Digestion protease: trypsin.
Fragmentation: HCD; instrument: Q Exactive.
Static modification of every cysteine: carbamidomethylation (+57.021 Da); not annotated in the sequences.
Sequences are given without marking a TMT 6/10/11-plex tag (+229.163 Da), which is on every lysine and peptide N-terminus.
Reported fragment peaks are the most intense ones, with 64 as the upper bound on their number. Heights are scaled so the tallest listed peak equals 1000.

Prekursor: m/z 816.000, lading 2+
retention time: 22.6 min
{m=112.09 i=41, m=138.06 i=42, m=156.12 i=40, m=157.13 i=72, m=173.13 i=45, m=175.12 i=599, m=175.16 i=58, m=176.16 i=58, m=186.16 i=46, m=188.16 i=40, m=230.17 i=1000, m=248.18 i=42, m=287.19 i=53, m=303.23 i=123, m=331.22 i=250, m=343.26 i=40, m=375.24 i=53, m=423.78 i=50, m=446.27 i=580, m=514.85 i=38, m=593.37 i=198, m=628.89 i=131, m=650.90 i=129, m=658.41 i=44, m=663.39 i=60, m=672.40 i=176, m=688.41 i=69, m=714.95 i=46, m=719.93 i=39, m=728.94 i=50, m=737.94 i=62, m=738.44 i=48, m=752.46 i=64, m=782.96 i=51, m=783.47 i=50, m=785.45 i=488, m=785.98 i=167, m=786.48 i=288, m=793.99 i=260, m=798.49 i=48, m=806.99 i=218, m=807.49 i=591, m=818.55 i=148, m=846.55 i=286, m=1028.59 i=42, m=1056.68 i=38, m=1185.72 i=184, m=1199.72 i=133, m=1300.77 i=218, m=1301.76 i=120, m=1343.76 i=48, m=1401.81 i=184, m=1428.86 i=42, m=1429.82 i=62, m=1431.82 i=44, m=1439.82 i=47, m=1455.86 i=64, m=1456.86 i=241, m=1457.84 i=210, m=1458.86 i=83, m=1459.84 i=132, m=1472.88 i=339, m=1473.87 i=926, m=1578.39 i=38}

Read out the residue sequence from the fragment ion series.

From precursor m/z 816.000 and charge 2+, the neutral mass comes to 1629.985 Da.

y ions read from the C-terminal end; the starting point is water plus a proton (19.018):
y1 175.12: +156.10 = R
y3 375.24: +200.12 = a gap that fits L/I + S, or T + V (order open)
y4 446.27: +71.03 = A
y6 688.41: +242.14 = a gap that fits E + L/I (order open)
y7 785.45: +97.04 = P
y9 1199.72: +414.27 = a gap that fits G + K(+229.16) (order open)
y10 1300.77: +101.05 = T
MH+ - last y ion: 330.22 = T with the terminal +229.16

b ions: N-terminus first, starting mass one proton (1.007):
b1 331.22: +330.21 = T with the terminal +229.16
b 846.55: +515.33 = an open gap
b 1056.68: +210.13 = a gap that fits L/I + P (order open)
b 1185.72: +129.04 = E
b 1456.86: +271.14 = a gap that fits D + R (order open)
End of the b ladder to MH+ - H2O: 156.12 = R

b 1056.68 plus y 688.41 differs from the neutral mass plus two protons by 113.09 = L/I

These singly charged ions give only part of the sequence: TT[414.27 Da]PLEA[200.12 Da]R. I and L are not distinguished.

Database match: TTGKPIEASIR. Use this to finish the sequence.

GK(+229.16) accounts for the 414.27 gap (calc. 414.279).
SI accounts for the 200.12 gap (calc. 200.116).
The whole peptide comes to 1629.982 Da, against 1629.985 measured.

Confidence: 0.99
Peak labels:
whole tag: 230.17
y1: 175.12
precursor-NH3²⁺: 807.49
y4: 446.27
y7: 785.45
b4: 846.55
b1: 331.22
b10: 1456.86
y10: 1300.77
precursor-H2O²⁺: 806.99
b7²⁺: 593.37
b7: 1185.72
b9²⁺: 672.40
a4: 818.55
y9: 1199.72
b8²⁺: 628.89
y10²⁺: 650.90
a1: 303.23
y6: 688.41
b9-H2O²⁺: 663.39
y3: 375.24
b10²⁺: 728.94
imm. R-NH3: 112.09
b10-H2O²⁺: 719.93
b6: 1056.68